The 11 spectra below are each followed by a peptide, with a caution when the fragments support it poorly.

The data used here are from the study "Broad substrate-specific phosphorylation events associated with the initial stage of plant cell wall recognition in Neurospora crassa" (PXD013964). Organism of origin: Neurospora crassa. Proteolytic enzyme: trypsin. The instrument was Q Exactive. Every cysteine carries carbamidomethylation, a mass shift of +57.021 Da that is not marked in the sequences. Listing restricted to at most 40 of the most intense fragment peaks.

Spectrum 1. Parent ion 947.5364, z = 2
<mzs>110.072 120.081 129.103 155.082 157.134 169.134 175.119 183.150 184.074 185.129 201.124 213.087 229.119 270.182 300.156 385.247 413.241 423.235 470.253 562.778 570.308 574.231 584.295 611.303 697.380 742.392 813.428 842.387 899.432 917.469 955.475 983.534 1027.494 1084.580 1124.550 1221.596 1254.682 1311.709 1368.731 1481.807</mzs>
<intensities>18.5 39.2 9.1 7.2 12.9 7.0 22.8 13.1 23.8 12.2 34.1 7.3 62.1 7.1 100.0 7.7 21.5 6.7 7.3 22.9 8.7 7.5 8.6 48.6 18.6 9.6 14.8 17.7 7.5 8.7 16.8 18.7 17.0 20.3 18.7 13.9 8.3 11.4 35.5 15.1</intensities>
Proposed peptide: DIAILGGGLTGLATAFFTR
Assignment confidence: 90%
Protein match: Protoporphyrinogen oxidase (NCU16396, V5IQT0)
Organism: Neurospora crassa
Measured neutral mass: 1893.058 Da
Peak annotations: 120.081 = imm(F), 157.134 = int(IA-CO), 175.119 = y1, 185.129 = int(IA), 201.124 = a2, 229.119 = b2, 300.156 = b3, 385.247 = a4, 413.241 = b4, 423.235 = y3, 570.308 = y4, 742.392 = y6, 813.428 = y7, 983.534 = y9, 1084.580 = y10, 1254.682 = y12, 1311.709 = y13, 1368.731 = y14, 1481.807 = y15

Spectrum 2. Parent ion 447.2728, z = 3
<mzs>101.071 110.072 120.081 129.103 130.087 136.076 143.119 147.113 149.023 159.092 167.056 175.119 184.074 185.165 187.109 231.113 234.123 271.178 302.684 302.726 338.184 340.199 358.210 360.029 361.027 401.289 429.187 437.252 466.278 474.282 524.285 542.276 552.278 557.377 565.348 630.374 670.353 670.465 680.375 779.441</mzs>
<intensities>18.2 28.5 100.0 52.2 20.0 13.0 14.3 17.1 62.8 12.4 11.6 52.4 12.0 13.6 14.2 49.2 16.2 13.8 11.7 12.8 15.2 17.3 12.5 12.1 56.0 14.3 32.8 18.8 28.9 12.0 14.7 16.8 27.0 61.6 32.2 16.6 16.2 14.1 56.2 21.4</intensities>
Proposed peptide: KGATPSQIGVILR
Assignment confidence: 90%
Protein match: 40S ribosomal protein S13 (NCU03038, Q7SDH0)
Organism: Neurospora crassa
Measured neutral mass: 1338.797 Da
Peak annotations: 101.071 = imm(Q), 120.081 = b3-H2O^2+, 175.119 = y1, 271.178 = y2-NH3, 340.199 = b4-H2O, 358.210 = b4, 401.289 = y3, 437.252 = b5-H2O, 524.285 = b6-H2O, 557.377 = y5, 670.353 = b7, 670.465 = y6

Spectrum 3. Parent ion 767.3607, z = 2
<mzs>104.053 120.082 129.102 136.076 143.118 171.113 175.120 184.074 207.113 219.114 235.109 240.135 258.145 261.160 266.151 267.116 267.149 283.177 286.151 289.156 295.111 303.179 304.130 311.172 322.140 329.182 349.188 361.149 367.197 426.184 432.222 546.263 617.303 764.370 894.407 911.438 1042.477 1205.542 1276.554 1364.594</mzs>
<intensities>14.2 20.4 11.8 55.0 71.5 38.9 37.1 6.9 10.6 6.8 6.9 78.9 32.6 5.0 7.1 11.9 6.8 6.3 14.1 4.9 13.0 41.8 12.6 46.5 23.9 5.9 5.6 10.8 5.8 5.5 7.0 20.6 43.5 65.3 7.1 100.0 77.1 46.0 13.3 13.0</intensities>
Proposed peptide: GLSAYMFFANEQR
Assignment confidence: 99%
Measured neutral mass: 1532.707 Da
Peak annotations: 104.053 = imm(M), 120.082 = imm(F), 136.076 = imm(Y), 143.118 = a2, 171.113 = b2, 175.120 = y1, 207.113 = int(AY-CO), 219.114 = int(FA), 235.109 = int(AY), 240.135 = b3-H2O, 258.145 = b3, 267.116 = int(YM-CO), 286.151 = y2-NH3, 295.111 = int(YM), 303.179 = y2, 304.130 = int(SAY-H2O), 311.172 = b4-H2O, 322.140 = int(SAY), 329.182 = b4, 426.184 = int(MFF), 432.222 = y3, 546.263 = y4, 617.303 = y5, 764.370 = y6, 894.407 = y7-NH3, 911.438 = y7, 1042.477 = y8, 1205.542 = y9

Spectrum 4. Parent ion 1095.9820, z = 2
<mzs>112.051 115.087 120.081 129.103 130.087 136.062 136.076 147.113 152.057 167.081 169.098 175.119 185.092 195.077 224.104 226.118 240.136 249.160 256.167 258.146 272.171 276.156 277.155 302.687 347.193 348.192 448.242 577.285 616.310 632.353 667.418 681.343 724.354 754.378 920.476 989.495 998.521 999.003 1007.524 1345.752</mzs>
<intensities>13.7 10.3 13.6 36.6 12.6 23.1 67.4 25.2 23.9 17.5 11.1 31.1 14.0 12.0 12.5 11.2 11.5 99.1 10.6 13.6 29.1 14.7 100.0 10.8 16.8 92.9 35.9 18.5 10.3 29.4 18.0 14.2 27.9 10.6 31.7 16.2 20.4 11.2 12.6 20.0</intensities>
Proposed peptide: YIAAPSGSQNDS(+79.97)PVFETAEK
Assignment confidence: 80%
Other possibilities: YIAAPSGS(+79.97)QNDSPVFETAEK - 10%; YIAAPS(+79.97)GSQNDSPVFETAEK - 5%
Too few site-determining ions to place the modification firmly.
Protein match: Bifunctional purine biosynthesis protein (ad-5, Q7SDI1)
Organism: Neurospora crassa
Measured neutral mass: 2189.949 Da
Peak annotations under the best match: 120.081 = imm(F), 129.103 = y1-H2O, 130.087 = y1-NH3, 136.076 = imm(Y), 147.113 = y1, 167.081 = int(PS-H2O), 169.098 = int(AP), 185.092 = int(PS), 240.136 = int(AAP), 249.160 = a2, 256.167 = int(IAA), 258.146 = y2-H2O, 276.156 = y2, 277.155 = b2, 347.193 = y3, 348.192 = b3, 448.242 = y4, 577.285 = y5, 724.354 = y6, 920.476 = y8, 989.495 = y9-H3PO4

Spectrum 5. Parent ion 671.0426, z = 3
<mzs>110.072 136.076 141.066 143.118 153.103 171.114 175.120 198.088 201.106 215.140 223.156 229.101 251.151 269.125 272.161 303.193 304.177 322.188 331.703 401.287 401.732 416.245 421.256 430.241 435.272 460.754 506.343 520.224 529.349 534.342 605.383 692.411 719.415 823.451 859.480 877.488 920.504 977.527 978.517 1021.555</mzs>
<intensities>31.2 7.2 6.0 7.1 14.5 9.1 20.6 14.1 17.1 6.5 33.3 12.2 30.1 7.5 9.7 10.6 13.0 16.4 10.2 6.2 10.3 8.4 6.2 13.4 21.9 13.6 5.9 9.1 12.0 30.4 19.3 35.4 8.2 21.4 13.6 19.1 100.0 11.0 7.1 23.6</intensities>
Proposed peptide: HIALVAGGTGITPMYQLIR
Assignment confidence: 99%
Protein match: NADH-cytochrome b5 reductase 2 (mcr-1, Q7SFY2)
Organism: Neurospora crassa
Measured neutral mass: 2010.106 Da
Peak annotations: 110.072 = imm(H), 136.076 = imm(Y), 143.118 = int(VA-CO), 171.114 = int(VA), 175.120 = y1, 201.106 = int(PM-CO), 215.140 = int(IT), 223.156 = a2, 229.101 = int(PM), 251.151 = b2, 272.161 = int(TGI), 303.193 = b6^2+, 304.177 = b3-H2O, 322.188 = b3, 331.703 = b7^2+, 401.287 = y3, 401.732 = b9-H2O^2+, 430.241 = b10-H2O^2+, 435.272 = b4, 460.754 = y7^2+, 506.343 = a5, 520.224 = int(PMYQ), 529.349 = y4, 534.342 = b5, 605.383 = b6, 692.411 = y5, 719.415 = b8, 823.451 = y6, 859.480 = b10-H2O, 877.488 = b10, 920.504 = y7, 1021.555 = y8

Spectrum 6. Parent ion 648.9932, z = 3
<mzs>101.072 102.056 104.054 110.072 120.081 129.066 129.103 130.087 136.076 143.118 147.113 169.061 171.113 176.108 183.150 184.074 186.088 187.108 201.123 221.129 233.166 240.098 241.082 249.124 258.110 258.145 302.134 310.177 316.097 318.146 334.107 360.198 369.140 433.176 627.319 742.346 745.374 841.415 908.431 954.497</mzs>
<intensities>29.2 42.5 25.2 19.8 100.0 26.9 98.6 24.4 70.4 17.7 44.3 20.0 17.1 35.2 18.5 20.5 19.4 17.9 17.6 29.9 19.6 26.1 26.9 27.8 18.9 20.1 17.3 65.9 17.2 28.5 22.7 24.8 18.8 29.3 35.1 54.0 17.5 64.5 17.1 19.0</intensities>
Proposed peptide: FTSVAVEEQIVDSMVYK
Assignment confidence: 90%
Protein match: homoisocitrate dehydrogenase (lys-7, Q7SH15)
Organism: Neurospora crassa
Measured neutral mass: 1943.958 Da
Peak annotations: 101.072 = imm(Q), 102.056 = imm(E), 104.054 = imm(M), 120.081 = imm(F), 129.103 = y1-H2O, 130.087 = y1-NH3, 136.076 = imm(Y), 143.118 = int(VA-CO), 147.113 = y1, 171.113 = int(VA), 187.108 = int(SV), 221.129 = a2, 240.098 = int(EQ-H2O), 249.124 = b2, 258.110 = int(EQ), 258.145 = int(SVA), 302.134 = int(VDS), 310.177 = y2, 316.097 = int(DSM-H2O), 318.146 = b3-H2O, 334.107 = int(DSM), 433.176 = int(VDSM), 627.319 = y5, 742.346 = y6, 841.415 = y7, 954.497 = y8

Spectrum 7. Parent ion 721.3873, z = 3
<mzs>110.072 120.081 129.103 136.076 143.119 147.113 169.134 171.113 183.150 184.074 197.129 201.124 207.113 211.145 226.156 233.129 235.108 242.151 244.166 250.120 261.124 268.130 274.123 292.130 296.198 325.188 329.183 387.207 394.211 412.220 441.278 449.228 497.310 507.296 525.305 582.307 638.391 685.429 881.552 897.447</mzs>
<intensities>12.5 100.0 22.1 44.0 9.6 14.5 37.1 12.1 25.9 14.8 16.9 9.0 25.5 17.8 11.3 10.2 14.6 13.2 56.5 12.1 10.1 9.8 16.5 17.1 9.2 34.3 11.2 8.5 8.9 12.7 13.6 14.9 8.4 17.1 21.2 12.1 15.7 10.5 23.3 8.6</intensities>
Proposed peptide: YAGLEVESPTSFPVQSLIPK
Assignment confidence: 90%
Protein match: Homoserine dehydrogenase (NCU03935, Q7RZC2)
Organism: Neurospora crassa
Measured neutral mass: 2161.140 Da
Peak annotations: 120.081 = imm(F), 129.103 = y1-H2O, 136.076 = imm(Y), 143.119 = int(GL-CO), 147.113 = y1, 169.134 = int(PV-CO), 171.113 = int(GL), 183.150 = int(IP-CO), 197.129 = int(PV), 201.124 = int(SL), 207.113 = a2, 211.145 = int(IP), 226.156 = y2-H2O, 235.108 = b2, 242.151 = int(AGL), 244.166 = y2, 274.123 = b3-H2O, 292.130 = b3, 325.188 = int(PVQ), 329.183 = int(QSL), 387.207 = b4-H2O, 412.220 = int(PVQS), 441.278 = y8^2+, 525.305 = int(PVQSL), 638.391 = int(PVQSLI), 685.429 = y6, 881.552 = y8

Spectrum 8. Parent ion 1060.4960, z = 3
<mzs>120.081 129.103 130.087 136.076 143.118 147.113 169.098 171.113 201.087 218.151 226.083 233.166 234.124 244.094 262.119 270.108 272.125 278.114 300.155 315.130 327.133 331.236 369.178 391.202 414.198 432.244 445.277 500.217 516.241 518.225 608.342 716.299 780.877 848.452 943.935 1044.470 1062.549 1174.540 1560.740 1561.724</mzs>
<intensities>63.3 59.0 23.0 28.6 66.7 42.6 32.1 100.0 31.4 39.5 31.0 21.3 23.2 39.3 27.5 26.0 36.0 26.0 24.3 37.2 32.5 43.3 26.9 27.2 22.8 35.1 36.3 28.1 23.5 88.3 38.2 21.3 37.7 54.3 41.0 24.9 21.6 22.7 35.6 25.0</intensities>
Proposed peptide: VAENFDGVFISNGPGDPTHCQETVYNLAK
Assignment confidence: 90%
Protein match: Carbamoyl phosphate synthase arginine-specific small chain (arg-2, P22572)
Organism: Neurospora crassa
Measured neutral mass: 3178.466 Da
Peak annotations: 120.081 = imm(F), 129.103 = y1-H2O, 130.087 = y1-NH3, 136.076 = imm(Y), 143.118 = a2, 147.113 = y1, 171.113 = b2, 201.087 = int(AE), 218.151 = y2, 226.083 = int(EN-H2O), 234.124 = int(NF-CO), 244.094 = int(EN), 262.119 = int(NF), 270.108 = int(PGD), 272.125 = int(DGV), 278.114 = int(YN), 300.155 = b3, 315.130 = int(AEN), 331.236 = y3, 414.198 = b4, 445.277 = y4, 608.342 = y5, 716.299 = b7-NH3, 780.877 = y13^2+, 943.935 = y17^2+, 1044.470 = y19^2+, 1174.540 = y21^2+, 1560.740 = y13

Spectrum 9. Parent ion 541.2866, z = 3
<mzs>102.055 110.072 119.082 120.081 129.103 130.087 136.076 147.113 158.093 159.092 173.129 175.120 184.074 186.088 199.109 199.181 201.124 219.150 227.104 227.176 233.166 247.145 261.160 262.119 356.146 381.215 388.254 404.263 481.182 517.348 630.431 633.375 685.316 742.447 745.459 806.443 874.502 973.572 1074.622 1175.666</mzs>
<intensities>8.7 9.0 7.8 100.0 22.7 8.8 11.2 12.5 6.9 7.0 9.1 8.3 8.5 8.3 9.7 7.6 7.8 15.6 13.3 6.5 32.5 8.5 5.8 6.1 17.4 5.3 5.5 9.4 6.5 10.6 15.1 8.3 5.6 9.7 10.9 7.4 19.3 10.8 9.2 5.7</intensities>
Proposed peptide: VFTPEEISAM(+15.99)ILQK
Assignment confidence: 90%
Protein match: Heat shock 70 kDa protein (hsps-1, Q01233)
Organism: Neurospora crassa
Measured neutral mass: 1620.838 Da
Peak annotations: 102.055 = imm(E), 120.081 = imm(F), 129.103 = y1-H2O, 130.087 = y1-NH3, 147.113 = y1, 219.150 = a2, 247.145 = b2, 356.146 = int(PEE), 388.254 = y3, 685.316 = b6-H2O, 742.447 = y7-CH4SO, 806.443 = y7

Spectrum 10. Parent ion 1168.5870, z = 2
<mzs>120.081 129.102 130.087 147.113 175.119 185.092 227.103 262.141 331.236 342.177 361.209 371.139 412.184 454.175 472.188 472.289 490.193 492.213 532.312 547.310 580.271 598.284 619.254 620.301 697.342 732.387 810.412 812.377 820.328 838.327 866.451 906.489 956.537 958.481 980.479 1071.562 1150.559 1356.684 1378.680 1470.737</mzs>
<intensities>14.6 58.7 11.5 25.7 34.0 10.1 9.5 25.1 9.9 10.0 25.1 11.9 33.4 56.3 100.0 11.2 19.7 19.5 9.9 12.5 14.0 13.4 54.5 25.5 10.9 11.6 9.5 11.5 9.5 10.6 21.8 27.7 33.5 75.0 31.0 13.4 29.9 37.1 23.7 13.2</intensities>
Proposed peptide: KFGATDFVNPSTLPEGQSVVDK
Assignment confidence: 90%
Protein match: S-(hydroxymethyl)glutathione dehydrogenase (NCU06652, Q1K6M8)
Organism: Neurospora crassa
Measured neutral mass: 2335.159 Da
Peak annotations: 120.081 = imm(F), 129.102 = y1-H2O, 130.087 = y1-NH3, 147.113 = y1, 262.141 = y2, 361.209 = y3, 412.184 = int(PEGQ), 547.310 = y5, 598.284 = int(PEGQSV), 620.301 = b6, 732.387 = y7, 866.451 = b8, 958.481 = y9, 980.479 = b9, 1071.562 = y10, 1356.684 = y13, 1378.680 = b13, 1470.737 = y14

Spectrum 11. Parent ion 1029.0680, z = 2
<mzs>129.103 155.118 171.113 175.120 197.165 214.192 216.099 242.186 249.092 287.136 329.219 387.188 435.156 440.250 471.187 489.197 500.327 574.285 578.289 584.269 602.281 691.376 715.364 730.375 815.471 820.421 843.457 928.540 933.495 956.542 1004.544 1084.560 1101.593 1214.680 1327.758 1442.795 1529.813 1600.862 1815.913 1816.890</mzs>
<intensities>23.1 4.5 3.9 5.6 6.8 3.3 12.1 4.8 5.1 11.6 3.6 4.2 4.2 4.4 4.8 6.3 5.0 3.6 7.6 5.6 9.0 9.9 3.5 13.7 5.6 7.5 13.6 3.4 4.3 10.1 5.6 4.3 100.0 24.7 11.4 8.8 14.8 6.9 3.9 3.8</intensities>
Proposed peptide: KISQASDIIPALEISSQTR
Assignment confidence: 99%
Protein match: Heat shock protein 60 (hsp60, Q1K566)
Organism: Neurospora crassa
Measured neutral mass: 2056.121 Da
Peak annotations: 175.120 = y1, 214.192 = a2, 216.099 = int(SQ), 242.186 = b2, 287.136 = int(SQA), 329.219 = b3, 387.188 = int(ASDI), 440.250 = b4-NH3, 578.289 = y5, 691.376 = y6, 730.375 = b7, 820.421 = y7, 843.457 = b8, 933.495 = y8, 956.542 = b9, 1004.544 = y9, 1084.560 = y10-NH3, 1101.593 = y10, 1214.680 = y11, 1327.758 = y12, 1442.795 = y13, 1529.813 = y14, 1600.862 = y15